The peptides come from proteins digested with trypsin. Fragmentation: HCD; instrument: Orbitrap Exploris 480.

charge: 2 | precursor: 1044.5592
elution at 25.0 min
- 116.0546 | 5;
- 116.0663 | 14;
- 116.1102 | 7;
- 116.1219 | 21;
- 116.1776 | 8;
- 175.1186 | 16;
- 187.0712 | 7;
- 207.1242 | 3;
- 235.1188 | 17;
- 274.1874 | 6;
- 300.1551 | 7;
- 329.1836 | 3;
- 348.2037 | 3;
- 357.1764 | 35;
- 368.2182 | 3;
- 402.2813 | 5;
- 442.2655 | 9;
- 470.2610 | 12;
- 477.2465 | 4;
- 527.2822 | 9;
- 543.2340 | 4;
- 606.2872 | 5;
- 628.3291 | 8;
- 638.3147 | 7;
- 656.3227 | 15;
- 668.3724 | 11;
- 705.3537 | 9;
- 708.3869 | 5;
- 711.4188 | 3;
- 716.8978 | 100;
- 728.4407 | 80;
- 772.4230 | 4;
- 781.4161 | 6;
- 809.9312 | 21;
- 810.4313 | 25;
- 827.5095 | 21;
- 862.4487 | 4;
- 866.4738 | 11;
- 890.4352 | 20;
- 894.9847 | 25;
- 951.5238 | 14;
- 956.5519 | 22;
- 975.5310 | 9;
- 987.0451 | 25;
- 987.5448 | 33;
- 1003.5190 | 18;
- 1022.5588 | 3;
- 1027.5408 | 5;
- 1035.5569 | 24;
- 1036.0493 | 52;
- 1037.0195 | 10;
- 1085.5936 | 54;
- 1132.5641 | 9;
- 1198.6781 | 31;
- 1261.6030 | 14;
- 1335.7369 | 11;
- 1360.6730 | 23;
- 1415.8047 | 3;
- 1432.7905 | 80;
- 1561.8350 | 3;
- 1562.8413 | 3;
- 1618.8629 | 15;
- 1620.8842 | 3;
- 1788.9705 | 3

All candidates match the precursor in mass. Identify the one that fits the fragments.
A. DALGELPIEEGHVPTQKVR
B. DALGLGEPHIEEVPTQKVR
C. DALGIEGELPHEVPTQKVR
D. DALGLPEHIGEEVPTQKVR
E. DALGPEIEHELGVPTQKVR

Answer: B
Totals of matched b and y ions: 15 for A, 32 for B, 23 for C, 22 for D and 15 for E.

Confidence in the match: 0.99
Ion assignments: 175.1186 is y1, 187.0712 is b2, 207.1242 is internal PH-CO, 235.1188 is internal PH, 274.1874 is y2, 300.1551 is b3, 329.1836 is a4, 348.2037 is internal PHI, 357.1764 is b4, 402.2813 is y3, 442.2655 is a5, 470.2610 is b5, 477.2465 is internal EPHI, 527.2822 is b6, 606.2872 is internal PHIEE, 628.3291 is a7, 638.3147 is b7-H2O, 656.3227 is b7, 668.3724 is y11++, 705.3537 is internal PHIEEV, 708.3869 is y12-NH3++, 711.4188 is y6-NH3, 716.8978 is y12++, 728.4407 is y6, 781.4161 is y13++, 809.9312 is y14++, 810.4313 is y14++ isotope, 827.5095 is y7, 866.4738 is y15++, 890.4352 is b9, 894.9847 is y16++, 951.5238 is y17++, 956.5519 is y8, 975.5310 is a10, 987.0451 is y18++, 987.5448 is y18++ isotope, 1003.5190 is b10, 1035.5569 is precursor-H2O++, 1036.0493 is precursor-NH3++, 1085.5936 is y9, 1132.5641 is b11, 1198.6781 is y10, 1261.6030 is b12, 1335.7369 is y11, 1360.6730 is b13, 1432.7905 is y12, 1561.8350 is y13, 1562.8413 is y13 isotope, 1618.8629 is y14, 1788.9705 is y16